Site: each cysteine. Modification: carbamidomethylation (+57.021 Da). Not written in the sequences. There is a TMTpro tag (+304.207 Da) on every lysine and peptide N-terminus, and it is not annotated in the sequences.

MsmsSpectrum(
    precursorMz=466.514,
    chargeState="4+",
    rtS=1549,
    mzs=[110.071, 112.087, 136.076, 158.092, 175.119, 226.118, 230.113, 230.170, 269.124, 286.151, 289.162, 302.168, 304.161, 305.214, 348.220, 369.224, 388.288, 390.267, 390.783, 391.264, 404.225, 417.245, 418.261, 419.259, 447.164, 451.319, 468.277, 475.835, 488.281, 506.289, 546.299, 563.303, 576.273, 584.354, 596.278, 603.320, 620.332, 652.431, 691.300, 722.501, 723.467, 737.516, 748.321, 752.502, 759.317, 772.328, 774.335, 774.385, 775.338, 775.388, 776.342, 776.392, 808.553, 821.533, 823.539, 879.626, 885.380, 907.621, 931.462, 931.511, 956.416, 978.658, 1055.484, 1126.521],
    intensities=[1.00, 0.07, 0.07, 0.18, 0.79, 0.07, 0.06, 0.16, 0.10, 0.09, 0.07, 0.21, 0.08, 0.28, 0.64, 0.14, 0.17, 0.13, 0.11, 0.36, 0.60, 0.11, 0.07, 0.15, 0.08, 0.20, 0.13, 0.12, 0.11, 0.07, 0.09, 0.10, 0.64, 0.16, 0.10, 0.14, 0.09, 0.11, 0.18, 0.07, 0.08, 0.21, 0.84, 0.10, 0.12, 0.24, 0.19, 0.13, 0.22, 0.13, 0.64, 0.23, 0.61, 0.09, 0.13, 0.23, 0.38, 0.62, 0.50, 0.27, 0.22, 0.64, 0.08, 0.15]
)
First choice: KAVAHGDGDTQR (confidence 99%)
PTMs: only the fixed ones
Molecular formula: C66[13C]14H133N21[15N]4O25
Calculated mass: 1862.0256 Da
Share of listed intensity explained: 52%
Bond coverage: 9 of 11
From protein: Fatty acid synthase (Fasn, P19096)
Protein's organism: Mus musculus
Precursor neutral mass: 1862.027 Da
Fragment annotation: immonium H (110.071); immonium R-NH3 (112.087); y1-NH3+ (158.092); y1+ (175.119); internal-TQ (230.113); y2-NH3+ (286.151); cleaved tag (305.214); y3+ (404.225); y5+ (576.273); y6+ (691.300); b1+ (737.516); y7+ (748.321); b2+ (808.553); a3+ (879.626); y8+ (885.380); b3+ (907.621); y9+ (956.416); b4+ (978.658); y10+ (1055.484); y11+ (1126.521)

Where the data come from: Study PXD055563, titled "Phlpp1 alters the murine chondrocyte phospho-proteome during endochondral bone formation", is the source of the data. The sample comes from Mus musculus. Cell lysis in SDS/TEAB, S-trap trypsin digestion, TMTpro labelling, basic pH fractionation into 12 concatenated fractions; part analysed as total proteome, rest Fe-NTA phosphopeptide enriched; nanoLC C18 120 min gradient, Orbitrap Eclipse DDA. Recorded for this sample: material: chondrocytes; extract: total protein (unenriched); fraction: 06. The digestion used trypsin.